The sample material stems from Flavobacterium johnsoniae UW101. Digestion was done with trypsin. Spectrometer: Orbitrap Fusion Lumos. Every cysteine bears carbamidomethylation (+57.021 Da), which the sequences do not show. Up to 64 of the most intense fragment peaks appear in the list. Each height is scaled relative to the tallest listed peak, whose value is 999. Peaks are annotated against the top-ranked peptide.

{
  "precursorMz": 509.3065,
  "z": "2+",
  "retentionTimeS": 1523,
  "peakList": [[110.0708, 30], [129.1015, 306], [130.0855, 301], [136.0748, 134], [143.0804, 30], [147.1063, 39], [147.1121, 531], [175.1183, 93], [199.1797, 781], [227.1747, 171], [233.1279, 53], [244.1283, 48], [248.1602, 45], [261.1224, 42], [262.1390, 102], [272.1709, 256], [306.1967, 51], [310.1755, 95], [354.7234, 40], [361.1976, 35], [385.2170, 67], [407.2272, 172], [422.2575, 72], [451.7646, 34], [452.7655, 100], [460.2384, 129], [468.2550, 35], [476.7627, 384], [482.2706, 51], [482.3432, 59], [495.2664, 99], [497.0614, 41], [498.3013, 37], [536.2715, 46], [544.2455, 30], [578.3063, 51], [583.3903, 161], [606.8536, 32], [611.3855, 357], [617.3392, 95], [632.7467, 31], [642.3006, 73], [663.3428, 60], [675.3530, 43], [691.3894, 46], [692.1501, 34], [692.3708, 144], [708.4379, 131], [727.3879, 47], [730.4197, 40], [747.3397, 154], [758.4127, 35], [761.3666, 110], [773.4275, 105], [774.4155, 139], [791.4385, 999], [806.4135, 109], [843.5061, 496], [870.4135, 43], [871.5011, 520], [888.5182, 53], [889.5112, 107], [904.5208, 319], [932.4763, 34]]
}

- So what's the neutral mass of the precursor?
  1016.598 Da, where the mass equals 2 times (m/z − 1.00728).

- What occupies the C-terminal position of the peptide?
  Lysine, symbol K.

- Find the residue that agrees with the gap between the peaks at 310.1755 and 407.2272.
  The residue matching the gap of 97.0517 is proline (P), residue mass 97.0528.

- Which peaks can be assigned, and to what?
  791.4385 (y6); 199.1797 (a2); 147.1121 (y1); 871.5011 (b7); 843.5061 (a7); 611.3855 (b5); 904.5208 (y7); 129.1015 (y1-H2O); 130.0855 (y1-NH3); 407.2272 (y3); 227.1747 (b2); 583.3903 (a5); 692.3708 (y5); 774.4155 (y6-NH3); 136.0748 (immonium Y); 708.4379 (b6); 773.4275 (y6-H2O); 452.7655 (y7 2+); 310.1755 (y2); 385.2170 (internal-VRE); 482.3432 (b4); 233.1279 (internal-PY-CO); 482.2706 (internal-VREP); 306.1967 (b5 2+); 536.2715 (y4); 261.1224 (internal-PY); 354.7234 (b6 2+); 498.3013 (internal-IVRE)

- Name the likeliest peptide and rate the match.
  LIVREPYK
Conf.: 0.99
Also possible: none in contention

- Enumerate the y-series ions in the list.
  y1, y2, y3, y4, y5, y6 and y7.